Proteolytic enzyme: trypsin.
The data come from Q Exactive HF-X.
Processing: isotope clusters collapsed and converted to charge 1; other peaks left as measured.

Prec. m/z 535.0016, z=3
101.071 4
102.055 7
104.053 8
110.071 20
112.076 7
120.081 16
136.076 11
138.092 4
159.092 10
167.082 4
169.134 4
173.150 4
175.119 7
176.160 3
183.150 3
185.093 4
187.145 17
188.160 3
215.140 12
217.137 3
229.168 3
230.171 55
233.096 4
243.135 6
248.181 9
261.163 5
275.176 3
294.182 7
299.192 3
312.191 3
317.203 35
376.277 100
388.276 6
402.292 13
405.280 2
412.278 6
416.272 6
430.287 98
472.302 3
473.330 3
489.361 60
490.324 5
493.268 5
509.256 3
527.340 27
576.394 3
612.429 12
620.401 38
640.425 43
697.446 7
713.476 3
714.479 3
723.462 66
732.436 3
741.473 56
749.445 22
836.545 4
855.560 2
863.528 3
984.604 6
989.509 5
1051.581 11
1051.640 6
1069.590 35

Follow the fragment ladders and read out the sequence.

Charge 3+ and m/z 535.0016 put the neutral mass of the precursor at 1601.983 Da.

From the C-terminus, the y series, with water plus one proton (19.018) as its origin:
y1 376.277: +357.259 = K(+229.16)
y2 489.361: +113.084 = L/I
y3 620.401: +131.040 = M
y4 749.445: +129.044 = E
Delta (MH+ - last y): 853.55 = residues not identified by this step

Start at 1.007 (a proton) and follow the b series from the N-terminus:
b1 317.203: +316.196 = S with the terminal +229.16
b2 430.287: +113.084 = L/I
b3 527.340: +97.053 = P
b4 640.425: +113.085 = L/I
b5 741.473: +101.048 = T

From b 741.473, y 749.445 and the neutral mass: 113.08 = L/I

Spectrum assigned to (+229.16)-SLPITIEMLK(+229.16) (calc. 1601.983 Da). The masses do not tell L from I, so that choice is not read from the ladders.

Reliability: near certain
Fragment annotation: 102.06 Imm-E; 104.05 Imm-M; 187.15 int(IT-CO); 215.14 int(IT); 230.17 tag ion; 243.14 int(IE); 294.18 int(PIT-H2O); 312.19 int(PIT); 317.20 b1; 376.28 y1; 402.29 a2; 412.28 b2-H2O; 430.29 b2; 489.36 y2; 527.34 b3; 612.43 a4; 620.40 y3; 640.43 b4; 713.48 a5; 723.46 b5-H2O; 741.47 b5; 749.45 y4; 836.55 b6-H2O